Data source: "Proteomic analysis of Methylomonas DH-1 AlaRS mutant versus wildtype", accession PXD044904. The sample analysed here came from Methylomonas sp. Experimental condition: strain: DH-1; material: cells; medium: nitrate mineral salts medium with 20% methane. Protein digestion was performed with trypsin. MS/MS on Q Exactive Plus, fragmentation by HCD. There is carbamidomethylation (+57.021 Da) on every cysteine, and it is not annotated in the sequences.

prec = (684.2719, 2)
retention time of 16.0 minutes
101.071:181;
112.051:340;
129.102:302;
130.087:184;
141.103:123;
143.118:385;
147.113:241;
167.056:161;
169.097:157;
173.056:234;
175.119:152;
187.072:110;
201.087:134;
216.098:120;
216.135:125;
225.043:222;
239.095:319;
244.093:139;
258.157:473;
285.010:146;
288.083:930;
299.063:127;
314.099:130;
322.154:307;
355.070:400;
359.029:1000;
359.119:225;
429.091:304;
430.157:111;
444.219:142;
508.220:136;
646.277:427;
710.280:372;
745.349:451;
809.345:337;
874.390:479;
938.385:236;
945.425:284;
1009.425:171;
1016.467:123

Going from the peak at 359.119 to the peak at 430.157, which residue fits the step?
Peak-to-peak difference 71.038; matches alanine (A), residue mass 71.037.

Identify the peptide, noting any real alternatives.
DGDAAEVSDADM[Oxidation]R
Probability: 99%

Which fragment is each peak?
173.056 is b(2); 175.119 is y(1); 244.093 is internal GDA; 258.157 is y(2)-CH4SO; 288.083 is b(3); 322.154 is y(2); 359.119 is b(4); 430.157 is b(5); 444.219 is y(4)-CH4SO; 508.220 is y(4); 646.277 is y(6)-CH4SO; 710.280 is y(6); 745.349 is y(7)-CH4SO; 809.345 is y(7); 874.390 is y(8)-CH4SO; 938.385 is y(8); 945.425 is y(9)-CH4SO; 1009.425 is y(9); 1016.467 is y(10)-CH4SO

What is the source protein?
Peptidase S41 (A1356_13100, A0A291IPI7, Methylomonas koyamae), residues 423 to 435.

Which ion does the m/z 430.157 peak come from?
The peak at m/z 430.157 is the ion b(5), which here means the first 5 residues (DGDAA), charge 1+.

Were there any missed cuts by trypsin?
No.

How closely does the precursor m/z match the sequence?
The theoretical m/z is 684.2726, which gives an error of -1.1 ppm.